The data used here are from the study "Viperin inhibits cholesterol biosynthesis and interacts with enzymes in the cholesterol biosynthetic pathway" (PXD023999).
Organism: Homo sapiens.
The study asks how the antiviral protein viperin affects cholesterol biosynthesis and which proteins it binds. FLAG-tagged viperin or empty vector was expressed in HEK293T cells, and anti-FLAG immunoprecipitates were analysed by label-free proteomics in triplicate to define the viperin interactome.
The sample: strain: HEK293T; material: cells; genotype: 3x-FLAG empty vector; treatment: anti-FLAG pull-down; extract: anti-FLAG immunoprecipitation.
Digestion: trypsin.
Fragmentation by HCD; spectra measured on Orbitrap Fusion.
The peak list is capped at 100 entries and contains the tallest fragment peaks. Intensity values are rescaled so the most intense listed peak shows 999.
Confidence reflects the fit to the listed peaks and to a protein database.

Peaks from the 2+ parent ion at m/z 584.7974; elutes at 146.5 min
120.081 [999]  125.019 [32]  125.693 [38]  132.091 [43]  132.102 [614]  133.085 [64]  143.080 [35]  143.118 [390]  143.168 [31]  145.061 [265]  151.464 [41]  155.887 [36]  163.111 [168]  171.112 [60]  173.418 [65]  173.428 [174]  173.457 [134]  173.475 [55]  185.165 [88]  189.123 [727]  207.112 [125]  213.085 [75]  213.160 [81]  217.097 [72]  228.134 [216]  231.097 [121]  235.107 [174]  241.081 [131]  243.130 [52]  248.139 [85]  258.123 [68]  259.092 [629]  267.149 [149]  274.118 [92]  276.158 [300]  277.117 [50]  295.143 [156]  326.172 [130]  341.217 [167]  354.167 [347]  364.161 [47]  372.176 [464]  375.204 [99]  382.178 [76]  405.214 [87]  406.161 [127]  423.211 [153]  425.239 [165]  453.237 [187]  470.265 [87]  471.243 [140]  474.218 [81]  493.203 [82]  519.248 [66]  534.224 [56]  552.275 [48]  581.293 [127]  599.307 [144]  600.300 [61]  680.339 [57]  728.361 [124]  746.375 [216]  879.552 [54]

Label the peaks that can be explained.
132.10 (y1); 189.12 (y2); 276.16 (y3); 259.09 (b2); 372.18 (b3); 471.24 (b4); 599.31 (b5); 746.38 (b6); 171.11 (y2-18); 405.21 (y4-18); 552.28 (y5-18); 680.34 (y6-18); 241.08 (b2-18); 354.17 (b3-18); 453.24 (b4-18); 581.29 (b5-18); 728.36 (b6-18); 231.10 (a2); 145.06 (int(SG)); 185.17 (int(IV-28)); 207.11 (int(FS-28)); 213.16 (int(IV)); 217.10 (int(FS-18)); 228.13 (int(VQ)); 235.11 (int(FS)); 267.15 (int(FF-28)); 295.14 (int(FF)); 341.22 (int(IVQ)); 375.20 (int(VQF)); 382.18 (int(FFS)); 120.08 (F immonium)

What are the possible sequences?
1. EEIVQFFSGL (high)

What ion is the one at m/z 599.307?
At m/z 599.307 the ion is b5, which denotes the first 5 residues (EEIVQ), charge 1+.

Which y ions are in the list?
y1, y2 and y3.

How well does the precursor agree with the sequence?
Error in ppm: -0.8 (calculated m/z 584.7979).

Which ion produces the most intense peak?
m/z 120.081 = F immonium; the immonium ion of phenylalanine.